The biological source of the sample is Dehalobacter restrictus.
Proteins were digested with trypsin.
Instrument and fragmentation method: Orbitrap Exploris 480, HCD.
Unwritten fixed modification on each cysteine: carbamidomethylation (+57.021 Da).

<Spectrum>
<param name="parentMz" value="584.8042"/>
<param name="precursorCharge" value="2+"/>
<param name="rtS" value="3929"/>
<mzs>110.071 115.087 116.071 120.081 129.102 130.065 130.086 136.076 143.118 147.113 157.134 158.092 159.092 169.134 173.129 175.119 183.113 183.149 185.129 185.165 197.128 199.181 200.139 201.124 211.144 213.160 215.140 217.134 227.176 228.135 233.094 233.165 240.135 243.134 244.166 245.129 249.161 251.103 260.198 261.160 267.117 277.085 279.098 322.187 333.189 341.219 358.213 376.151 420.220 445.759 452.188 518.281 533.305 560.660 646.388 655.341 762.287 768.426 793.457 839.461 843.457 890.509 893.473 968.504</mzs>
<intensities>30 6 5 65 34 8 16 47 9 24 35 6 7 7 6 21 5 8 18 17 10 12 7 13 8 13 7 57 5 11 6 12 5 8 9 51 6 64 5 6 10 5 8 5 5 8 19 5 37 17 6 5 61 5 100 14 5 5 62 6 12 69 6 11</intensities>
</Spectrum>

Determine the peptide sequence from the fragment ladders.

From precursor m/z 584.8042 and charge 2+, the neutral mass comes to 1167.594 Da.

With water plus a proton (19.018) as the starting point, the y ladder from the C-terminus reads:
y1 175.119: +156.101 = R
y3 333.189: +158.070 = a gap that may be A + S, or G + T (this step gives no order)
y4 420.220: +87.031 = S
y5 533.305: +113.085 = L/I
y6 646.388: +113.083 = L/I
y7 793.457: +147.069 = F
y8 890.509: +97.052 = P
Gap from the last y ion to MH+: 278.09 = a gap that may be D + Y, or F + M, or M + M(+15.99) (this step gives no order)

b series, read from the N-terminus, starting from a proton (1.007):
b2 279.098: +278.091 = a gap that may be D + Y, or F + M, or M + M(+15.99) (this step gives no order)
b3 376.151: +97.053 = P

What the steps support is [gap 278.091]PFLLS[gap 158.070]R; they leave the rest open. L = Leu or Ile.

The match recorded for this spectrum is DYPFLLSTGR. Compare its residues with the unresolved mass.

The gap of 278.091 is DY, calculated 278.090.
The gap of 158.070 is TG, calculated 158.069.
The peptide's calculated mass is 1167.592 Da.

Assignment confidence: 99%
Peak identities: y1+ (175.119); y3+ (333.189); y4+ (420.220); y5+ (533.305); y6+ (646.388); y7+ (793.457); y8+ (890.509); y8++ (445.759); b2+ (279.098); b3+ (376.151); y1-NH3+ (158.092); y9-H2O++ (518.281); a2+ (251.103); LS-CO internal (173.129); LS-H2O internal (183.113); LL-CO internal (199.181); LS internal (201.124); PF-CO internal (217.134); LL internal (227.176); FL-CO internal (233.165); PF internal (245.129); FL internal (261.160); PFL internal (358.213); imm F (120.081); imm Y (136.076)
Likely co-fragmented peptide: MNM(ox)EFIEAIHELEK/3 at m/z 583.95, with y1+ (147.113); y5+ (655.341); y6+ (768.426); y7+ (839.461); y8+ (968.504)